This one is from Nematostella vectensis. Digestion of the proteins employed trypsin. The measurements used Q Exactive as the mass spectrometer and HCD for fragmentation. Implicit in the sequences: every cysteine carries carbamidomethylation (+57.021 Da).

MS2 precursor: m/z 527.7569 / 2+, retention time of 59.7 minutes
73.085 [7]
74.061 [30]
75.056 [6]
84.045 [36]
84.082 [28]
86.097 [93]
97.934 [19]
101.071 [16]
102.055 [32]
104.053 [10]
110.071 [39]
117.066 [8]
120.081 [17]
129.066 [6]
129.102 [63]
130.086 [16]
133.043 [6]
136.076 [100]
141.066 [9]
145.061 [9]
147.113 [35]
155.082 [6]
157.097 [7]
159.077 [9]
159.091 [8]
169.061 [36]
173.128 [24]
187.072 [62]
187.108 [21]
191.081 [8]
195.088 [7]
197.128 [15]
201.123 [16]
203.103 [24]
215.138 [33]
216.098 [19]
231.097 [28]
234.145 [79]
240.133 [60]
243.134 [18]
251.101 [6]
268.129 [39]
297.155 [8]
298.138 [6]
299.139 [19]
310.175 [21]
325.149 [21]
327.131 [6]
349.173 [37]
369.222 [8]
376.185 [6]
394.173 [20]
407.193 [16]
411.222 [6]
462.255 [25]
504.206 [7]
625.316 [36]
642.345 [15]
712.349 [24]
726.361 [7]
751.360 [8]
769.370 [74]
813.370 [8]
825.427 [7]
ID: EGVGSYLDSK (confidence 0.99)
Mods: none
Calculated mass: 1053.4979 Da
Intensity explained: 61%
Cleavages seen: 8 of 9
Order not fixed by the main ion series: E1-G2
What each peak is: imm(E-H2O) at 84.05 | imm(K-NH3) at 84.08 | imm(L/I) at 86.10 | a1 at 102.06 | internal-GS-CO at 117.07 | y1-H2O at 129.10 | y1-NH3 at 130.09 | imm(Y) at 136.08 | internal-GS at 145.06 | y1 at 147.11 | internal-GV at 157.10 | a2 at 159.08 | b2-H2O at 169.06 | b2 at 187.07 | y2 at 234.15 | internal-SY at 251.10 | b3-H2O at 268.13 | b4-H2O at 325.15 | y3 at 349.17 | y7-H2O(2+) at 376.19 | internal-VGSY at 407.19 | y4 at 462.26 | y5 at 625.32 | y6 at 712.35 | y7-H2O at 751.36 | y7 at 769.37